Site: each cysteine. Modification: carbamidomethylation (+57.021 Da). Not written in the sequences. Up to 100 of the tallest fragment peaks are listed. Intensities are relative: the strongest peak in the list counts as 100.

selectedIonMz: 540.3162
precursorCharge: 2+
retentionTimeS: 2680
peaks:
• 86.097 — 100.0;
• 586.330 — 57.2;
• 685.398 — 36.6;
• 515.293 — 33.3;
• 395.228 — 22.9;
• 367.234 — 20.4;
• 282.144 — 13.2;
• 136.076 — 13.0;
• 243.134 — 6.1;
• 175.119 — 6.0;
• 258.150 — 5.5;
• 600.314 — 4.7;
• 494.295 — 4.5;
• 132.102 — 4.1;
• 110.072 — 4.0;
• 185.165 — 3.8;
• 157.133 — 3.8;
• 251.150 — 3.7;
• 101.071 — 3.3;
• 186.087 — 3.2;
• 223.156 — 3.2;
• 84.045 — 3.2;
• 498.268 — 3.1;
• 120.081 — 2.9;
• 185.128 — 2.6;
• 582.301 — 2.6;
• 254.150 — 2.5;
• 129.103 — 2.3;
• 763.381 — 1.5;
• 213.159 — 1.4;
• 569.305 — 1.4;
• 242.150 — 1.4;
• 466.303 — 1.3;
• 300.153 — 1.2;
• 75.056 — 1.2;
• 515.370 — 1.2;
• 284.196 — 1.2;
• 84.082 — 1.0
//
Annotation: 84.045: a(1), 86.097: imm L/I, 101.071: imm Q, 157.133: int. AL-28, 175.119: y(1), 185.128: int. AL, 185.165: int. LV-28, 213.159: int. LV, 254.150: a(3), 258.150: y(5)^2, 282.144: b(3), 284.196: int. VAL, 367.234: a(4), 395.228: b(4), 466.303: a(5), 494.295: b(5), 498.268: y(5)-17, 515.293: y(5), 569.305: y(6)-17, 586.330: y(6), 685.398: y(7)
Peptide: (pyro)-QVALVAPSGVR
Certainty: 99%
Modifications: cyclisation to pyroglutamate on the N-terminus
Precursor error: +4.0 ppm
Matched intensity: 85%
Bond coverage: 5 of 10
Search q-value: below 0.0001
Protein: Acylamino-acid-releasing enzyme (CCNA_03355, A0A0H3CC42)

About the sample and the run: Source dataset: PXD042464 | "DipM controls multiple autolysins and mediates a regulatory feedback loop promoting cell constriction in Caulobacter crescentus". Organism(s): Caulobacter vibrioides. Enzyme used for proteolysis: trypsin. For these measurements the instrument was Q Exactive Plus and fragmentation was done by HCD.